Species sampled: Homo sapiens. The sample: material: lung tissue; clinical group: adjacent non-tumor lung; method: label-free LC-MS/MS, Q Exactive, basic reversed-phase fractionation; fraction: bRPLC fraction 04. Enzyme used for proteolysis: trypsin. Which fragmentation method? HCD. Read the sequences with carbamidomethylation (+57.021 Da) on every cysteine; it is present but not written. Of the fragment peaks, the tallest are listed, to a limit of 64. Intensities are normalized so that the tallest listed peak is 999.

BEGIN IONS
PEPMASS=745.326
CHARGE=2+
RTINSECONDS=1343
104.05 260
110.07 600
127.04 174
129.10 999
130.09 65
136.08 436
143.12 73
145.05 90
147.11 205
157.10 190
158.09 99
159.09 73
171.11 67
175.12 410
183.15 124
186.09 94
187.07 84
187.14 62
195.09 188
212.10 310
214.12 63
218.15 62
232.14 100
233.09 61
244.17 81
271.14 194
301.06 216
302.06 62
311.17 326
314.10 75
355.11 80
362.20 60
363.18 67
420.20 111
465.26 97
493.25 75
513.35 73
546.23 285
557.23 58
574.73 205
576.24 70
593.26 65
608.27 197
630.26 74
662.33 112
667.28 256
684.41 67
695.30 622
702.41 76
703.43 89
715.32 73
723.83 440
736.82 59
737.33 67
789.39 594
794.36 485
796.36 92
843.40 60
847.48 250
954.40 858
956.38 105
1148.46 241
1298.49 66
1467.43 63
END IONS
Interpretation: (+43.01)-IGQGHCVSGMGMGR
Match confidence: 0.99
Modified residues: carbamylation on the N-terminus | Monoisotopic mass: 1488.6384 Da | Explained intensity: 50% | From protein: Fibrillin-1 (FBN1, P35555) | Position in protein: 2681-2694 | Neutral mass: 1488.637 Da | Residues whose order the peaks leave open: Q3-G4, G9-M10
Ions assigned: a1 (129.10) | y9 (954.40) | y7 (695.30) | immonium H (110.07) | y8 (794.36) | y1 (175.12) | y10^2+ (546.23) | immonium M (104.05) | y13^2+ (667.28) | y6 (608.27) | b1 (157.10) | internal GH (195.09) | y4 (420.20) | y2 (232.14) | y1-17 (158.09) | internal GQ (186.09) | y12-17^2+ (630.26) | y3 (363.18) | b2 (214.12)